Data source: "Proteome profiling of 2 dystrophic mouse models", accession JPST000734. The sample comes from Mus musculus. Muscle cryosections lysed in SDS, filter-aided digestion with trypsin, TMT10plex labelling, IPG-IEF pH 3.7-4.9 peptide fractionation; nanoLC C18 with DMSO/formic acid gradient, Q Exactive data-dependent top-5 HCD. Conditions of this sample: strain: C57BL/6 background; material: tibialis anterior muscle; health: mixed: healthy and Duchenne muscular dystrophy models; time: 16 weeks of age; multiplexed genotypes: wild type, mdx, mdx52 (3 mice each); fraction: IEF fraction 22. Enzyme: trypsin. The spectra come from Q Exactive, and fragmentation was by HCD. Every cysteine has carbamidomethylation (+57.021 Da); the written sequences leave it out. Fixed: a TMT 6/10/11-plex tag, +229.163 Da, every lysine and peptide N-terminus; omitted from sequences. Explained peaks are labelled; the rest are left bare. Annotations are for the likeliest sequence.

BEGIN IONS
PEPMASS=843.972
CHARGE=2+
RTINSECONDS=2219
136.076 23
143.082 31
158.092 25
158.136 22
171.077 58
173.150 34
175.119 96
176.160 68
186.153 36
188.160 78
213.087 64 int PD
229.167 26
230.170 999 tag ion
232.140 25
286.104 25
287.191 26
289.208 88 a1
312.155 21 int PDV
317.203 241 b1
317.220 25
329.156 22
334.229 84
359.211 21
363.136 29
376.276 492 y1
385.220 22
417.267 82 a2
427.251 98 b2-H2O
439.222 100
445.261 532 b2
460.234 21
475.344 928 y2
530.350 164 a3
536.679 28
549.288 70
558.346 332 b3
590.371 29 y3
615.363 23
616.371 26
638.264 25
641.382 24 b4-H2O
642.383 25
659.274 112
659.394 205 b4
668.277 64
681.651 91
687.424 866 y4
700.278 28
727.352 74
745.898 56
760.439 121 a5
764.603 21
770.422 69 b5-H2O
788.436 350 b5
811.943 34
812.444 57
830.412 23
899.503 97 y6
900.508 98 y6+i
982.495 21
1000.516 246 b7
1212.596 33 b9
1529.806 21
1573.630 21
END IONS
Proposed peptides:
  SQITEPDPDVK: 99%
Matched intensity: 78%
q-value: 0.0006
From protein: Protein IMPACT (Impact, O55091)
Neutral mass: 1685.929 Da